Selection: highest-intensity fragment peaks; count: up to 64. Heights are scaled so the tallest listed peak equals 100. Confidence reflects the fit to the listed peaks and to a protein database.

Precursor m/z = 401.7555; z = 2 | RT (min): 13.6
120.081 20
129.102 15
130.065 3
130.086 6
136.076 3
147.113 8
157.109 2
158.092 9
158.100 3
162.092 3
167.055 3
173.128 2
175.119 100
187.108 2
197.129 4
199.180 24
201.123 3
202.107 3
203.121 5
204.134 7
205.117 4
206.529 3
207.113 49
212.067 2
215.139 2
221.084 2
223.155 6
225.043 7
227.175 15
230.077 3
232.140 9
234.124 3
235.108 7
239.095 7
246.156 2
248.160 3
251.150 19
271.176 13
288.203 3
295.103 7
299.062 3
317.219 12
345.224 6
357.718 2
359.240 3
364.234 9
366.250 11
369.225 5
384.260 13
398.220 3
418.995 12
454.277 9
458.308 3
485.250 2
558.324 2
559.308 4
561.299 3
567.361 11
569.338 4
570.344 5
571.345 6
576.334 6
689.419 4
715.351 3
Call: LLQSLTK, 0.90
Elemental formula: C36H67N9O11; Monoisotopic mass: 801.4960 Da; Share of listed intensity explained: 16%; Source protein: Tudor domain-containing protein 6 (TDRD6, O60522); Protein positions: 1226-1232; Organism: Homo sapiens; Observed mass: 801.496 Da; Order taken from the database: Q3-L5
Identified fragments:
120.081 20 ?
129.102 15 y1-H2O
130.065 3 ?
130.086 6 y1-NH3
136.076 3 ?
147.113 8 y1
157.109 2 ?
158.092 9 ?
158.100 3 ?
162.092 3 ?
167.055 3 ?
173.128 2 ?
175.119 100 ?
187.108 2 ?
197.129 4 ?
199.180 24 a2
201.123 3 ?
202.107 3 ?
203.121 5 ?
204.134 7 ?
205.117 4 ?
206.529 3 ?
207.113 49 ?
212.067 2 ?
215.139 2 ?
221.084 2 ?
223.155 6 ?
225.043 7 ?
227.175 15 b2
230.077 3 ?
232.140 9 ?
234.124 3 ?
235.108 7 ?
239.095 7 ?
246.156 2 ?
248.160 3 y2
251.150 19 ?
271.176 13 ?
288.203 3 ?
295.103 7 ?
299.062 3 ?
317.219 12 ?
345.224 6 ?
357.718 2 ?
359.240 3 ?
364.234 9 ?
366.250 11 ?
369.225 5 ?
384.260 13 ?
398.220 3 ?
418.995 12 ?
454.277 9 ?
458.308 3 ?
485.250 2 ?
558.324 2 y5-H2O
559.308 4 y5-NH3
561.299 3 ?
567.361 11 ?
569.338 4 ?
570.344 5 ?
571.345 6 ?
576.334 6 y5
689.419 4 y6
715.351 3 ?

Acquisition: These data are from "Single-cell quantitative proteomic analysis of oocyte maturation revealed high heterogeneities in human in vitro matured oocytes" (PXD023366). Species of origin: Homo sapiens. Single-cell label-free proteomics compared human oocytes at the germinal vesicle (immature) stage with metaphase II oocytes matured in vitro or in vivo, to describe protein changes during maturation and heterogeneity of in vitro matured oocytes. Several oocytes were often taken from the same donor. The sample: material: oocyte (single cell); time: germinal vesicle stage; treatment: none (immature). For digestion, trypsin was used. MS2 spectra: HCD, acquired on Q Exactive HF.